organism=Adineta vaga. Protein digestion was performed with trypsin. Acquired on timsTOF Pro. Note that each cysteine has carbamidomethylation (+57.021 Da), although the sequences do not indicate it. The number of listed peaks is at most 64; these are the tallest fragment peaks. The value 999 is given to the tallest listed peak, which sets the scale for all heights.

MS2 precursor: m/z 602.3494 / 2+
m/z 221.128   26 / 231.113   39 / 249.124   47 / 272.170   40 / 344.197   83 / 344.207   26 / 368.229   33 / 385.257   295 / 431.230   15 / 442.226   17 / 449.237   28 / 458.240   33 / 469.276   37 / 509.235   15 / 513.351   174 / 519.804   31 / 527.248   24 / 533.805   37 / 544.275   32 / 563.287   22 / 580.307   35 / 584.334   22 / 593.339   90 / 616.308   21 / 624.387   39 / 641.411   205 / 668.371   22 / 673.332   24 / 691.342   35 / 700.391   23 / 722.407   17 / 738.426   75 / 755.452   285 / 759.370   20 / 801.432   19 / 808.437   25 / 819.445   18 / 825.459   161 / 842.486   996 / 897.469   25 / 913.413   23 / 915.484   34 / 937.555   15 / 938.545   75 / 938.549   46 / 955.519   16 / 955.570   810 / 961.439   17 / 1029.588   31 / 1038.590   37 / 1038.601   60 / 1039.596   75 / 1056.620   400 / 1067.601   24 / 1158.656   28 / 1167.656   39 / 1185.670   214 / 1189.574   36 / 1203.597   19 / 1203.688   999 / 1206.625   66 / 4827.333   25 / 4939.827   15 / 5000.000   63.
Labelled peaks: 385.26 y3, 513.35 y4, 641.41 y5, 755.45 y6, 842.49 y7, 955.57 y8, 1056.62 y9, 249.12 b2, 449.24 b4, 563.29 b5, 691.34 b6, 819.45 b7, 368.23 y3-NH3, 624.39 y5-NH3, 738.43 y6-NH3, 825.46 y7-NH3, 937.56 y8-H2O, 938.55 y8-NH3, 1038.60 y9-H2O, 1039.60 y9-NH3, 519.80 y9-H2O 2+, 231.11 b2-H2O, 344.20 b3-H2O, 431.23 b4-H2O, 673.33 b6-H2O, 801.43 b7-H2O, 221.13 a2, 593.34 precursor-H2O 2+, 1203.69 precursor, 458.24 SNQK internal
Proposed peptides:
#1 FTLSNQKPIR (prob. 99%)
PTMs: none; Formula: C54H90N16O15; Calculated monoisotopic mass: 1202.6772 Da; Error: +5.9 ppm; Explained intensity: 82%; From protein: Phenylalanine--tRNA ligase beta subunit (XAT740_LOCUS23776, A0A814WIA8); Measured neutral mass: 1202.684 Da